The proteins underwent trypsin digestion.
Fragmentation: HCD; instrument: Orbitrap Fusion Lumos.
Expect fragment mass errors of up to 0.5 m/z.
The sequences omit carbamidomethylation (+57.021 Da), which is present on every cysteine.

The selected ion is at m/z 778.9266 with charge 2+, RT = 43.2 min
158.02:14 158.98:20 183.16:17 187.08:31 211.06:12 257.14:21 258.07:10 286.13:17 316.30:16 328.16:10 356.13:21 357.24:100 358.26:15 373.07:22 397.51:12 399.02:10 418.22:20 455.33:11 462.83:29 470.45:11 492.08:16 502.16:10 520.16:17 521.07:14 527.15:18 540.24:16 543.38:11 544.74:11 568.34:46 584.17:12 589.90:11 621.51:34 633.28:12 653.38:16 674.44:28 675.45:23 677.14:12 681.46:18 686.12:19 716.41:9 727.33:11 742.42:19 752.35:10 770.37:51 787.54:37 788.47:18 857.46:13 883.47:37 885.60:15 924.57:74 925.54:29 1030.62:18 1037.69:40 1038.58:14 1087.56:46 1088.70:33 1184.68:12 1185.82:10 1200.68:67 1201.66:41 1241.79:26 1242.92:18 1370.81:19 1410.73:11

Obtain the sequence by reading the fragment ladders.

For the precursor at m/z 778.9266 in charge state 2+, the neutral mass is 1555.839 Da.

y ladder (C-terminus first), start = water + proton (19.018):
y(n) 357.24: +338.22 = a stretch of undetermined residues
y(n) 470.45: +113.21 = L/I
y(n) 674.44: +203.99 = a gap that fits F + G, or G + M(+15.99) (order open)
y(n) 787.54: +113.10 = L/I
y(n) 924.57: +137.03 = H
y(n) 1037.69: +113.12 = L/I
y(n) 1184.68: +146.99 = F
y(n) 1241.79: +57.11 = G
y(n) 1370.81: +129.02 = E
What is left from the last y ion to MH+: 186.04 = a gap that fits W, or A + D, or E + G, or S + V (order open)

b series, N-terminal end first, starting from the mass of a proton (1.007):
b(n) 187.08: +186.07 = a gap that fits W, or A + D, or E + G, or S + V (order open)
b(n) 373.07: +185.99 = a gap that fits W, or A + D, or E + G, or S + V (order open)
b(n) 520.16: +147.09 = F
b(n) 633.28: +113.12 = L/I
b(n) 883.47: +250.19 = a gap that fits H + L/I, or S + Y (order open)
b(n) 1030.62: +147.15 = F
b(n) 1087.56: +56.94 = G
b(n) 1200.68: +113.12 = L/I
b(n) 1410.73: +210.05 = a gap that fits L/I + P (order open)
Whole peptide (MH+, less water) minus the last b ion: 128.11 = K/Q

So far the sequence reads [186.07 Da]EGFLHLFGL[210.05 Da](K/Q), with masses in place of the unread parts. L is written for L/I.

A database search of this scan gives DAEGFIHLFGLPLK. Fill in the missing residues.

186.07 Da is DA, whose residues add up to 186.064.
210.05 Da is PL, whose residues add up to 210.137.
Calculated mass 1555.840 Da; observed 1555.839 Da.

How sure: 99%
Fragment matches:
187.08 → b2
357.24 → y3
358.26 → y3 isotope
373.07 → b4
462.83 → y8++
470.45 → y4
502.16 → b5-H2O
520.16 → b5
621.51 → y11++
633.28 → b6
674.44 → y6
686.12 → y12++
742.42 → a7
752.35 → b7-H2O
787.54 → y7
788.47 → y7 isotope
883.47 → b8
924.57 → y8
925.54 → y8 isotope
1030.62 → b9
1037.69 → y9
1038.58 → y9 isotope
1087.56 → b10
1088.70 → b10 isotope
1184.68 → y10
1185.82 → y10 isotope
1200.68 → b11
1201.66 → b11 isotope
1241.79 → y11
1242.92 → y11 isotope
1370.81 → y12
1410.73 → b13